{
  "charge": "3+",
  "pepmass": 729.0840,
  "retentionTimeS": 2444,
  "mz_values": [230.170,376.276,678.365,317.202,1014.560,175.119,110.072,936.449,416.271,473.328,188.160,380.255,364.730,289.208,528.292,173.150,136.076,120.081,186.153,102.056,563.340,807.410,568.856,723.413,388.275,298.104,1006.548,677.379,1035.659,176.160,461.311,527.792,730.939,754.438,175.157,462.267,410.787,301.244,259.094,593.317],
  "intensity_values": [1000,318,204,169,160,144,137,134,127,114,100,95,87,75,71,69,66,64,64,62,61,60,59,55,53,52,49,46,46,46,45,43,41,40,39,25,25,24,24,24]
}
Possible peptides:
* (tmt)-SVFDEELTNTSK(tmt)K(tmt) (0.99)
Mods: a TMT 6/10/11-plex tag on the N-terminus, a TMT 6/10/11-plex tag on K12 and a TMT 6/10/11-plex tag on K13; Precursor mass error: +2.5 ppm; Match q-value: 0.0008; Protein: Probable ATP-dependent RNA helicase DDX27 (Ddx27, Q921N6); Measured neutral mass: 2184.230 Da; Order not fixed by the main ion series: S11-K12
Assigned peaks: immonium E 102.056; immonium F 120.081; cleaved tag 230.170; a1 289.208; b1 317.202; y1 376.276; a2 388.275; y3^2+ 410.787; b2 416.271; y4^2+ 461.311; b3 563.340; y6^2+ 568.856; b4 678.365; precursor-NH3^3+ 723.413; y9^2+ 754.438; b5 807.410; b6 936.449; y5 1035.659

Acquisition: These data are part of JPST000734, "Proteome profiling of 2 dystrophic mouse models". Sample organism: Mus musculus. Recorded for this sample: strain: C57BL/6 background; material: tibialis anterior muscle; health: mixed: healthy and Duchenne muscular dystrophy models; time: 16 weeks of age; multiplexed genotypes: wild type, mdx, mdx52 (3 mice each); fraction: IEF fraction 69. Digestion: trypsin. Peptides were fragmented with HCD and the spectra were recorded on Q Exactive.